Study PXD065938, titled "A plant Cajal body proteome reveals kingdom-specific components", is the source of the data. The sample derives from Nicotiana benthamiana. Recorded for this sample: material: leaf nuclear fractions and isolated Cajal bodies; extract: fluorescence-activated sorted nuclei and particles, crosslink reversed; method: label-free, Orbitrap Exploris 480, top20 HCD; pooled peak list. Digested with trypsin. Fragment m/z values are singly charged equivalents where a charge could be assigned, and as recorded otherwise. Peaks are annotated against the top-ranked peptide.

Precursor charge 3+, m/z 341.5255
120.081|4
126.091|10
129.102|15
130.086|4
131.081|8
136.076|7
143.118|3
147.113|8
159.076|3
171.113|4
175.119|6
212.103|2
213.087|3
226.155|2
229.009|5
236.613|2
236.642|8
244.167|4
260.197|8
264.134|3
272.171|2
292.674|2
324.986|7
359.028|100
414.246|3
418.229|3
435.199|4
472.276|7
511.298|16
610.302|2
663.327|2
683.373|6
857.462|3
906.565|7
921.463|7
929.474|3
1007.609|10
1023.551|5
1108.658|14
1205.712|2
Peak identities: [(147.11, "y1 +K"), (260.20, "y2 +I"), (472.28, "y4 +PD"), (236.64, "y4²⁺"), (683.37, "y6 +PN"), (212.10, "b2 +NP"), (129.10, "y1-H2O"), (130.09, "y1-NH3")]
Matches:
  NPKPNPDIK - 0.90
PTMs: none | Chemical formula: C45H75N13O14 | Calculated mass: 1021.5556 Da | Precursor mass error: -1.0 ppm | Intensity explained: 18% | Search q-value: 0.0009 | Neutral mass: 1021.555 Da | Stretches of unproven order: N1-P2, P4-N5, P6-D7